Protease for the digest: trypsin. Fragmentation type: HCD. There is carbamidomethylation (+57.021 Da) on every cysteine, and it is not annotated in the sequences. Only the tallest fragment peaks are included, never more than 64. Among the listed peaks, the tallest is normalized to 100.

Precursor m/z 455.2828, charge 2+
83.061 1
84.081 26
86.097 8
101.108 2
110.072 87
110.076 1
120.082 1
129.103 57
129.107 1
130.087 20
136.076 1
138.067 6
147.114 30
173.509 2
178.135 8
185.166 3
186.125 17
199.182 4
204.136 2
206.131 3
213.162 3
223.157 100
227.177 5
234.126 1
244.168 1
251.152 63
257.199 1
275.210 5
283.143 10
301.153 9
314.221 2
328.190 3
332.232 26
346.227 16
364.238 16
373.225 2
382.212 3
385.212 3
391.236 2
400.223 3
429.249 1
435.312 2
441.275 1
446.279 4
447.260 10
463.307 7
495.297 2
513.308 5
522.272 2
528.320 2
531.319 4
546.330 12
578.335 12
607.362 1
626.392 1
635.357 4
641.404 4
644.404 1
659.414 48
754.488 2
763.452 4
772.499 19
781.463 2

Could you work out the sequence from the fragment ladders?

For the precursor at m/z 455.2828 in charge state 2+, the neutral mass is 908.551 Da.

y series, read from the C-terminus, starting from water plus a proton (19.018):
y1 147.114: +128.096 = K
y2 275.210: +128.096 = K
y3 332.232: +57.022 = G
y4 447.260: +115.028 = D
y5 546.330: +99.070 = V
y6 659.414: +113.084 = L/I
y7 772.499: +113.085 = L/I
MH+ - last y ion: 137.06 = H

Series: b; read from: N-terminus; start: a proton (1.007):
b2 251.152: +250.145 = perhaps H + L/I (order unknown)
b3 364.238: +113.086 = L/I
b4 463.307: +99.069 = V
b5 578.335: +115.028 = D
b6 635.357: +57.022 = G
b7 763.452: +128.095 = K
Beyond the last b ion, up to the whole peptide (MH+, less water): 128.10 = K

The sequence assigned to this spectrum is HIIVDGKK, and its computed mass is 908.544 Da. Caveat: nothing in these steps tells L from I.

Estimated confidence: high
Marked peaks: 147.11 = y1, 275.21 = y2, 332.23 = y3, 447.26 = y4, 546.33 = y5, 659.41 = y6, 772.50 = y7, 251.15 = b2, 364.24 = b3, 463.31 = b4, 578.34 = b5, 635.36 = b6, 763.45 = b7, 129.10 = y1-H2O, 130.09 = y1-NH3, 257.20 = y2-H2O, 314.22 = y3-H2O, 429.25 = y4-H2O, 528.32 = y5-H2O, 641.40 = y6-H2O, 754.49 = y7-H2O, 346.23 = b3-H2O, 373.23 = b7-H2O²⁺, 223.16 = a2, 435.31 = a4, 607.36 = a6, 446.28 = p-H2O²⁺, 185.17 = int. IV-CO, 186.13 = int. GK, 199.18 = int. II-CO, 213.16 = int. IV, 227.18 = int. II, 301.15 = int. DGK, 328.19 = int. IVD, 385.21 = int. IVDG, 400.22 = int. VDGK, 441.28 = int. IIVD, 84.08 = immonium K-NH3, 86.10 = immonium L/I, 101.11 = immonium K, 110.07 = immonium H